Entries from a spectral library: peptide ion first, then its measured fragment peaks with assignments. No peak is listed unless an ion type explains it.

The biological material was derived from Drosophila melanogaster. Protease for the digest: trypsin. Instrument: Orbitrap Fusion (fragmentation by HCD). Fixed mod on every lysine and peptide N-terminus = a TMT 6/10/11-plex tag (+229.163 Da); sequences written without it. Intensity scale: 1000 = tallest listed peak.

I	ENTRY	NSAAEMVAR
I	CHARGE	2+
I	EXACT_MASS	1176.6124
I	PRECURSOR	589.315
          mz    intensity   Annotation
======================================
     157.108           28       y1-H2O
     158.092          168       y1-NH3
     171.113           70  internal VA
     175.119          770           y1
     201.087           74  internal AE
     203.121           33 internal MV-CO
     229.129          141       y2-NH3
     230.170          402      tag ion
     231.116           26  internal MV
     246.156           65           y2
     261.090           26  internal EM
     272.124           24 internal AAE
     316.218           81           a1
     328.198           51       y3-NH3
     332.127           34 internal AEM
     344.213          176           b1
     345.225           32           y3
     359.156           34 internal SAAE
     403.250           69           a2
     413.234           34       b2-H2O
     431.245          292           b2
     459.238           26       y4-NH3
     474.287           53           a3
     476.265          242           y4
     485.255          169       b3-NH3
     502.282          217           b3
     545.325           30           a4
     556.293           79       b4-NH3
     573.319          298           b4
     580.308           41 precursor-H2O++
     580.800           97 precursor-NH3++
     605.307           40           y5
     674.367          117           a5
     676.344           84           y6
     685.334           34       b5-NH3
     702.362         1000           b5
     747.382           94           y7
     805.407           75           a6
     833.402          583           b6
     904.475           34           a7
     932.472          143           b7
    1003.511           32           b8
Confidence in the match: very strong

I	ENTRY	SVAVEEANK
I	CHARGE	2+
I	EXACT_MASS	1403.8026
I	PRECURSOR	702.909
          mz    intensity   Annotation
======================================
     171.113           15  internal VA
     229.119           11  internal VE
     230.171         1000      tag ion
     259.093           10  internal EE
     289.208          136           a1
     317.203          469           b1
     376.277          249           y1
     388.277          206           a2
     398.261           43       b2-H2O
     416.272          376           b2
     429.199           14 internal AVEE
     459.314           74           a3
     473.294           39       y2-NH3
     487.309          564           b3
     490.320          196           y2
     544.331           11       y3-NH3
     558.383           64           a4
     561.358          241           y3
     586.378          266           b4
     672.390           25       y4-H2O
     673.371           14       y4-NH3
     687.427           38           a5
     690.402          185           y4
     693.907           66 precursor-H2O++
     715.421          228           b5
     801.434           33       y5-H2O
     816.471           39           a6
     819.445          211           y5
     844.465          207           b6
     887.507           10           a7
     915.503           93           b7
     918.513          115           y6
     989.551          141           y7
    1029.547           45           b8
    1088.620           47           y8
Confidence in the match: very strong

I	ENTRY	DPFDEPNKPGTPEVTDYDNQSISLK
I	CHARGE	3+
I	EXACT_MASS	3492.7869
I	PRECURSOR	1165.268
          mz    intensity   Annotation
======================================
     199.108           33  internal TP
     227.102           81  internal EP
     230.170          952      tag ion
     326.170           49 internal PEV
     345.197         1000           b1
     360.155           50 internal PFD
     376.275          417           y1
     427.218           26 internal TPEV
     442.249           31           b2
     482.224           37 internal PGTPE
     489.197           58 internal PFDE
     489.359          191           y2
     542.245           52 internal PEVTD
     561.322           54           a3
     569.360          102 internal PNK
     576.391          513           y3
     589.318           76           b3
     689.475          157           y4
     698.402           93 internal EPNK
     701.374          171         b8++
     701.875          206 b8++ isotope
     704.344          774           b4
     758.497           24       y5-H2O
     776.507          227           y5
     778.411           50        b10++
     805.393           77           a5
     819.929           43    b11-H2O++
     824.482           37 internal PNKPGT
     828.934           76        b11++
     833.387          294           b5
     887.540           35       y6-NH3
     904.565           64           y6
     941.983           78        b13++
    1001.584           32       y7-NH3
    1016.488           24           a7
    1018.608          199           y7
    1044.482           85           b7
    1099.551           43        b16++
    1133.630          105           y8
    1159.599           21 precursor-NH3+++
    1278.689           25       y9-H2O
    1296.699          115           y9
    1373.743           31           a8
    1401.743           65           b8
    1411.724           37          y10
    1412.725           40  y10 isotope
    1494.760           23      y11-H2O
    1512.772           59          y11
    1611.839           25          y12
    1612.842           40  y12 isotope
    1837.933           54          y14
Confidence in the match: very strong

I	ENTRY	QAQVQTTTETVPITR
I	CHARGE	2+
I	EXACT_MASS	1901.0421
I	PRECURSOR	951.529
          mz    intensity   Annotation
======================================
     158.092           52       y1-NH3
     175.119          366           y1
     183.149          144 internal PI-CO
     200.103           65  internal AQ
     211.144          100  internal PI
     213.087           32 internal TE-H2O
     228.134           38  internal QV
     230.170          755      tag ion
     231.098           34  internal TE
     259.140          186       y2-NH3
     276.166          100           y2
     299.171           31 internal AQV
     312.192           70 internal PIT
     330.234          469           a1
     358.229          931           b1
     401.271          159           a2
     429.266          569           b2
     469.277          330       y4-NH3
     486.303          590           y4
     529.329          229           a3
     540.298           30       b3-NH3
     557.324         1000           b3
     585.372          124           y5
     628.398          146           a4
     656.393          449           b4
     686.419          272           y6
     756.457           60           a5
     784.452          365           b5
     815.463           67           y7
     885.500          155           b6
     916.511          101           y8
     942.523           52 precursor-H2O++
     943.020          144 precursor-NH3++
     943.519          246 precursor-NH3++ isotope
     968.537           41       b7-H2O
     986.547           93           b7
    1017.558          136           y9
    1087.595           51           b8
    1118.605          176          y10
    1119.608          185  y10 isotope
    1216.637           94           b9
    1228.653           40      y11-H2O
    1229.646           81      y11-NH3
    1246.664          207          y11
    1247.667          234  y11 isotope
    1299.675           60      b10-H2O
    1300.676           72 b10-H2O isotope
    1317.685           84          b10
    1318.688           98  b10 isotope
    1345.732          164          y12
    1346.735          202  y12 isotope
    1398.743           38      b11-H2O
    1399.744           51 b11-H2O isotope
    1416.754           37          b11
    1417.755           44  b11 isotope
    1456.773           44      y13-NH3
    1457.771           47 y13-NH3 isotope
    1473.791           92          y13
    1474.794          140  y13 isotope
    1544.828          148          y14
    1545.831          254  y14 isotope
Confidence in the match: very strong

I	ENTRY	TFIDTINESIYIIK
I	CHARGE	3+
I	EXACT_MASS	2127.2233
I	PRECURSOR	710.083
          mz    intensity   Annotation
======================================
     120.081           13        imm F
     136.076          160        imm Y
     173.128           25 internal SI-CO
     201.123           17  internal SI
     216.098           31 internal NE-CO
     226.082          117 internal NE-H2O
     228.134           41  internal IN
     230.170          237      tag ion
     244.092          136  internal NE
     249.159          142 internal IY-CO
     277.154           57  internal IY
     313.114          207 internal NES-H2O
     329.182           14 internal TIN
     331.124           25 internal NES
     331.217           61           b1
     359.249           14       y1-NH3
     364.186           20 internal SIY
     376.275          718           y1
     450.291           19           a2
     478.285          169           b2
     489.359         1000           y2
     563.374           40           a3
     591.370          221           b3
     602.443          478           y3
     706.396          626           b4
     765.506          687           y4
     779.449           50           a5
     789.434          279       b5-H2O
     807.444          841           b5
     878.591           72           y5
     892.534           78           a6
     902.518          123       b6-H2O
     920.528          463           b6
     965.622           56           y6
    1006.578           20           a7
    1034.570          142           b7
    1094.660           14           y7
    1135.619           17           a8
    1163.612           90           b8
    1232.634          276       b9-H2O
    1250.644          106           b9
    1345.720           17      b10-H2O
    1346.719           21 b10-H2O isotope
    1363.731           18          b10
Confidence in the match: very strong

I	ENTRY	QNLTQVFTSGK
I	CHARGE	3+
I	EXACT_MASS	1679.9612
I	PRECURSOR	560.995
          mz    intensity   Annotation
======================================
     120.081          394        imm F
     161.092           25 internal TS-CO
     171.076           28 internal TS-H2O
     189.087           19  internal TS
     200.139           32 internal NL-CO
     212.103           46 internal TQ-H2O
     219.149           38 internal VF-CO
     221.128           63 internal FT-CO
     228.134           19  internal NL
     230.113           59  internal TQ
     230.170          218      tag ion
     231.112           38 internal FT-H2O
     247.144           18  internal VF
     249.123           60  internal FT
     302.186           12     y4-H2O++
     330.181           14 internal VFT-H2O
     330.234           21           a1
     348.191           11 internal VFT
     358.228          130           b1
     375.721           31     y5-H2O++
     376.275          168           y1
     433.297          597           y2
     444.276           27           a2
     455.245           13       b2-NH3
     472.271          606           b2
     502.318           34       y3-H2O
     520.329          827           y3
     557.361          112           a3
     585.356          479           b3
     603.366           46       y4-H2O
     621.377          789           y4
     658.408           32           a4
     668.393          331       b4-H2O
     686.403          378           b4
     750.435          129       y5-H2O
     768.445          449           y5
     786.467          138           a5
     796.452          143       b5-H2O
     814.462         1000           b5
     849.504           32       y6-H2O
     867.514           83           y6
     885.536           62           a6
     896.504           22       b6-NH3
     913.531          312           b6
     995.572           12           y7
    1060.599           29           b7
Confidence in the match: very strong